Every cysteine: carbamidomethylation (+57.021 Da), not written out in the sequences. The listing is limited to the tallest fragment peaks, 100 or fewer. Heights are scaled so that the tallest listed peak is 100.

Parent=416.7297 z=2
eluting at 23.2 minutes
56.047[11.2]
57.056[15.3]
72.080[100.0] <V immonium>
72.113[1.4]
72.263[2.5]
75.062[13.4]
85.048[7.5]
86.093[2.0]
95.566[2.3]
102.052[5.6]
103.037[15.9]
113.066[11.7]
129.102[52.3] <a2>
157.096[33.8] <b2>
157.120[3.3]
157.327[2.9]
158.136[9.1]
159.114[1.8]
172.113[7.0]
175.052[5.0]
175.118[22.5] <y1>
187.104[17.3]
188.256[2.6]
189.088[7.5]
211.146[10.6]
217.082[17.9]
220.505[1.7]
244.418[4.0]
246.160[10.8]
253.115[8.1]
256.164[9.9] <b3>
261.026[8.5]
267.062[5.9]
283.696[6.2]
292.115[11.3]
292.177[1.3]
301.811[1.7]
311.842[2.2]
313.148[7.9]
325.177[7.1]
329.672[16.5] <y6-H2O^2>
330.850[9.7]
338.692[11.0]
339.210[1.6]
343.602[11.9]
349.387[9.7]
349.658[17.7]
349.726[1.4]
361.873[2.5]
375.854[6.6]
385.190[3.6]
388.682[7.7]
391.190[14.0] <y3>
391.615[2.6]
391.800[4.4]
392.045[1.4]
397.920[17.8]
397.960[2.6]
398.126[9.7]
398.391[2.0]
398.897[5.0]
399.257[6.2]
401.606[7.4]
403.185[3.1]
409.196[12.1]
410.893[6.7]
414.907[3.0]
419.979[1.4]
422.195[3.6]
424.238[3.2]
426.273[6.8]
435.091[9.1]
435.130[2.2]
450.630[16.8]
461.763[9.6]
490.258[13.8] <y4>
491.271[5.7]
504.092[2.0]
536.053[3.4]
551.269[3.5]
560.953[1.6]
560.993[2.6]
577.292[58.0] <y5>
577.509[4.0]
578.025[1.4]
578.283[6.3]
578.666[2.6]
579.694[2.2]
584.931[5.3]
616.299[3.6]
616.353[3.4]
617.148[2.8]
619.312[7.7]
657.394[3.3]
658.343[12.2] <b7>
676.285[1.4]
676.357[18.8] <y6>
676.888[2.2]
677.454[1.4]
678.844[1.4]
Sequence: GVVSVTDR (confidence 95%)
Monoisotopic mass: 831.4450 Da | Matched intensity: 40% | Cleavages seen: 5 of 7 | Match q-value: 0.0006 | Protein's organism: Haloferax mediterranei | Observed mass: 831.445 Da

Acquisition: The analysed material came from Haloferax mediterranei ATCC 33500. Sample conditions: strain: R-4 (ATCC 33500); material: membrane fraction (detergent micelles); genotype: wild type; treatment: anaerobic with 50 mM nitrate (denitrifying); time: 6 days anaerobic incubation; medium: 20% salt water with 0.5% yeast extract; extract: Triton X-100 solubilised membrane proteins; method: reversed-phase peptide LC, positive ESI QTOF, Auto MS/MS. For digestion, trypsin was used. Frag. method: CID.